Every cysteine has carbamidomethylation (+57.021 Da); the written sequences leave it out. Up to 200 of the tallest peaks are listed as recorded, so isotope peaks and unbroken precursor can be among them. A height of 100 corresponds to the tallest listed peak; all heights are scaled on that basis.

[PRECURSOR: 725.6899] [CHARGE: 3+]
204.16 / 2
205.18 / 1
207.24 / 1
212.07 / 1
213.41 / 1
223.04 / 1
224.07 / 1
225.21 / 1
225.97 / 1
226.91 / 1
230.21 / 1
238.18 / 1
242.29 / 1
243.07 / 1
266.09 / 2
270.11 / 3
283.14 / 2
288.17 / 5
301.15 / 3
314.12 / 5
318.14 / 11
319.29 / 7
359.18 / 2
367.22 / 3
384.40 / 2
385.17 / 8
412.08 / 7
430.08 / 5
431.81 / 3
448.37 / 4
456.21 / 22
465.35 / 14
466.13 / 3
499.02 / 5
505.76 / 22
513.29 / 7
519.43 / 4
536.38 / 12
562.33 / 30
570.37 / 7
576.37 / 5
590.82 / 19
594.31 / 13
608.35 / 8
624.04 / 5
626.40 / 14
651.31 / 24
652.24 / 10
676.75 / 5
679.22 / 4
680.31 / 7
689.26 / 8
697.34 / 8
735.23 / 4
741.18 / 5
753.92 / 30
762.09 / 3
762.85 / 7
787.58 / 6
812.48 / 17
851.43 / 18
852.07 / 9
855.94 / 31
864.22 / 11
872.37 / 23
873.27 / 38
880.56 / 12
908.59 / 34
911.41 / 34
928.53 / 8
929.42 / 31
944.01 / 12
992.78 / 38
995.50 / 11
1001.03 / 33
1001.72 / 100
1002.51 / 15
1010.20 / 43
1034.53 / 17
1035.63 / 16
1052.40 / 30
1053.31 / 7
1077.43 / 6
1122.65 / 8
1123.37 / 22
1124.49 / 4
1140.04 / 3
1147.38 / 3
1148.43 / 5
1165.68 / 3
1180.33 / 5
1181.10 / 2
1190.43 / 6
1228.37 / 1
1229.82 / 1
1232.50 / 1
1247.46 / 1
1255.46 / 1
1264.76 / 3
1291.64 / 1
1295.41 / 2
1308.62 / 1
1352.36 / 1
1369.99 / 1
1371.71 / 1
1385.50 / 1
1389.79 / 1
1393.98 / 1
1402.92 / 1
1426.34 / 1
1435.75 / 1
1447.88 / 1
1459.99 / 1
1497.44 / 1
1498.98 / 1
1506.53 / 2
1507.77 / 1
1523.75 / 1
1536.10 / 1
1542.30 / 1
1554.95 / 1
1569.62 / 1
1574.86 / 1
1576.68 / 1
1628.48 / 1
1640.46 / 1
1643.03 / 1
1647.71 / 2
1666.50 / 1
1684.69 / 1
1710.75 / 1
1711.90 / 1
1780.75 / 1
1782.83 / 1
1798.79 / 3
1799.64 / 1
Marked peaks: nothing assigned
Sequences that fit: unknown
Observed mass: 2174.048 Da

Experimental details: This sample is of Bacillus subtilis subsp. subtilis str. 168 origin. The sample: strain: 168; material: cells; medium: LB; extract: anti-FLAG affinity pull-down, in-gel tryptic digest. Digested with trypsin. Analysis was carried out on Q Exactive Plus. Low-resolution MS/MS; allow 0.5 m/z on fragment masses.